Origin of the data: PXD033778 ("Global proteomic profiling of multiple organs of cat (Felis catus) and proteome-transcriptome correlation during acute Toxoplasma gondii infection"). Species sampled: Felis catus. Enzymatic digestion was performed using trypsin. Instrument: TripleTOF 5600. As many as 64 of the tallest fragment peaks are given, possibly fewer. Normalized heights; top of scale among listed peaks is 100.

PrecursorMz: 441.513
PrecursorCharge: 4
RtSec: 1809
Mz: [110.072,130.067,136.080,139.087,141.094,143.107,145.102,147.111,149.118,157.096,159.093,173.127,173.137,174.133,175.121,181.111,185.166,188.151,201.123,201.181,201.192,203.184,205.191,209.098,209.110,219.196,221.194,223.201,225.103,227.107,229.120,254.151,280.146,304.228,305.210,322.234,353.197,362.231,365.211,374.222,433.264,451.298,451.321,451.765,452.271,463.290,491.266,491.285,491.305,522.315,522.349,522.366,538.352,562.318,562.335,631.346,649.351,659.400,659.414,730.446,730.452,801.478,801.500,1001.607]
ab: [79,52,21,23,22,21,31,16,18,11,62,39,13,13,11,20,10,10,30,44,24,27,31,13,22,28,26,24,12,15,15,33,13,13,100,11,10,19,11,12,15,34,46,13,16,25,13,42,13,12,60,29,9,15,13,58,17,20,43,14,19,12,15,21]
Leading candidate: (+304.21)-WASLVTAAHAK(+304.21) (very high, 99%)
PTMs: an iTRAQ 8-plex tag on the N-terminus and an iTRAQ 8-plex tag on K11
Formula: C67[13C]14H131N21[15N]2O20
Calculated mass: 1762.0351 Da
Protein's organism: Felis catus
Observed mass: 1762.023 Da
Residues the ladder does not order: none
Explained peaks:
451.321  y1
522.349  y2
659.414  y3
730.452  y4
801.478  y5
451.765  y6^2
1001.607  y7
491.285  b1
562.335  b2
649.351  b3
631.346  b3-H2O
463.290  a1
110.072  imm. H
159.093  imm. W
305.210  cleaved tag